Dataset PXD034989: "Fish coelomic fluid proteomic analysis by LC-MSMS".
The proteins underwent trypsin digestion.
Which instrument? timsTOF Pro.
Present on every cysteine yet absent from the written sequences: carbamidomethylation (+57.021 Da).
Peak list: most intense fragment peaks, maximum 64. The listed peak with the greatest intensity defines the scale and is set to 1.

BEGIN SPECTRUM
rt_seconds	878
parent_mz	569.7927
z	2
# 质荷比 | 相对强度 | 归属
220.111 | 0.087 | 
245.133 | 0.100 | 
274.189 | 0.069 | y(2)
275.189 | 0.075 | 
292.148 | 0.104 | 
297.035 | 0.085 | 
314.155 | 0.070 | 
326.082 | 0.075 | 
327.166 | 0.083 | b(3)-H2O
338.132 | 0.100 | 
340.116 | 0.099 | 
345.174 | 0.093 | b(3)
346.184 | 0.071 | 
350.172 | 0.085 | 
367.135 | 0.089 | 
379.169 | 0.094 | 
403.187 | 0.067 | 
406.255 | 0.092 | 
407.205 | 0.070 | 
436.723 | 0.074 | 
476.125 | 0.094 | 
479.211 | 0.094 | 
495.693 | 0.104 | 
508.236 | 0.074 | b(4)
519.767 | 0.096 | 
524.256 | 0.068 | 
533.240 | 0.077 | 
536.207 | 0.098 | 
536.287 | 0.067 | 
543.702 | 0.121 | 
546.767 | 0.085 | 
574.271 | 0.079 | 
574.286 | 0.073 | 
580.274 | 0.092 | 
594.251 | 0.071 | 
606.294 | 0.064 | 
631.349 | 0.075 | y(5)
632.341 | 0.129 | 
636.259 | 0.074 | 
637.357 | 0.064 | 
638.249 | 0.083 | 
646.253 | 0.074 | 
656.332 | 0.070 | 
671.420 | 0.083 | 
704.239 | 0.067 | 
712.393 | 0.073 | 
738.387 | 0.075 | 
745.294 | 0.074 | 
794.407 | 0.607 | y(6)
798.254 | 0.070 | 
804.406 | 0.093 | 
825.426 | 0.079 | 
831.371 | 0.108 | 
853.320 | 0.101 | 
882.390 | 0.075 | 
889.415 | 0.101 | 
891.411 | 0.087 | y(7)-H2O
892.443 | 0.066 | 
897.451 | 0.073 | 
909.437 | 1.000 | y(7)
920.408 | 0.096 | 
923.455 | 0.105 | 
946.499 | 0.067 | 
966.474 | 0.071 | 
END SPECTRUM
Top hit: TKDYVEEVR
Assignment confidence: 0.95
Modified residues: none
Theoretical neutral mass: 1137.5666 Da
Mass error: +3.7 ppm
Explained intensity: 31%
Bond coverage: 4 of 8
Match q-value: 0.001
From protein: Vesicle amine transport 1 (vat1, A0A8C9YRW3)
Position in protein: 256-264
Measured neutral mass: 1137.571 Da
Order not shown by the fragments: T1-K2, V5-E7, V8-R9